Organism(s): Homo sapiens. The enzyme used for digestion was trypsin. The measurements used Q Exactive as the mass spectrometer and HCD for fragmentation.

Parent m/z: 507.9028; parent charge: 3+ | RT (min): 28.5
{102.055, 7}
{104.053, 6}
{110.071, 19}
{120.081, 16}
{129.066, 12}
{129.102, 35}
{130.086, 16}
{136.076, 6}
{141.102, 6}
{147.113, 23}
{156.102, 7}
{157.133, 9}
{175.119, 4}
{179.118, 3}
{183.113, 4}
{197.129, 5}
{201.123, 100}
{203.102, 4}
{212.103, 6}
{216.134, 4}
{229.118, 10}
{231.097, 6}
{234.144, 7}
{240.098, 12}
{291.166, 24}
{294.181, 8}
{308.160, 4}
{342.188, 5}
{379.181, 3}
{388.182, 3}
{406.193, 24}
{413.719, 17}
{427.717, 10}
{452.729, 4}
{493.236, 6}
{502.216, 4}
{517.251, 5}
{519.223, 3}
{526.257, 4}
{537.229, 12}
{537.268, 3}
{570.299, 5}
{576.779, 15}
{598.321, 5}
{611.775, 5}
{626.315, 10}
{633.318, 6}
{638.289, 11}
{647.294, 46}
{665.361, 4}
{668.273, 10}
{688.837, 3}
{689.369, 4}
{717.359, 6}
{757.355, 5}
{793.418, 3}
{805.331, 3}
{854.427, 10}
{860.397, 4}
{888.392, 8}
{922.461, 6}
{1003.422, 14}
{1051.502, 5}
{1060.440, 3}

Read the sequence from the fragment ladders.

The precursor at m/z 507.9028, charge 3+, has a neutral mass of 1520.687 Da.

y ions read from the C-terminal end; the starting point is water plus a proton (19.018):
y1 147.113: +128.095 = K
y2 234.144: +87.031 = S
y3 291.166: +57.022 = G
y4 406.193: +115.027 = tentatively D
y5 537.229: +131.036 = M
y6 668.273: +131.044 = M
y7 805.331: +137.058 = H
From the end of the y ladder to the whole peptide (MH+): 716.36 = a gap, not read here

The b ladder begins at 1.007 (a proton) and is read from the N-terminus:
b2 229.118: +228.111 = a gap that fits D + L/I, or E + V, or M + P (order open)
b? 570.299: +341.181 = a gap, not read here
b? 854.427: +284.128 = a gap that fits F + H (order open)

b 570.299 plus y 805.331 differs from the neutral mass plus two protons by 147.07 = F

What the steps support is [228.111][341.181]FHMM[115.027]GSK; they leave the rest open.

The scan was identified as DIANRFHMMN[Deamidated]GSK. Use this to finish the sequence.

DI weighs 228.111, for the gap of 228.111.
ANR weighs 341.181, for the gap of 341.181.
N[Deamidated] weighs 115.027, for the gap of 115.027.
Calculated mass 1520.686 Da; observed 1520.687 Da.

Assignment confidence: near certain
Fragment ions: 201.123 a(2), 647.294 y(11)(2+), 129.102 y(1)-H2O, 291.166 y(3), 406.193 y(4), 147.113 y(1), 110.071 imm. H, 130.086 y(1)-NH3, 120.081 imm. F, 537.229 y(5), 638.289 y(11)-H2O(2+), 229.118 b(2), 854.427 b(7), 668.273 y(6), 427.717 b(7)(2+), 234.144 y(2), 104.053 imm. M, 493.236 b(8)(2+), 570.299 b(5), 342.188 internal ANR, 611.775 y(10)(2+), 216.134 y(2)-H2O, 388.182 y(4)-H2O, 519.223 y(5)-H2O, 805.331 y(7)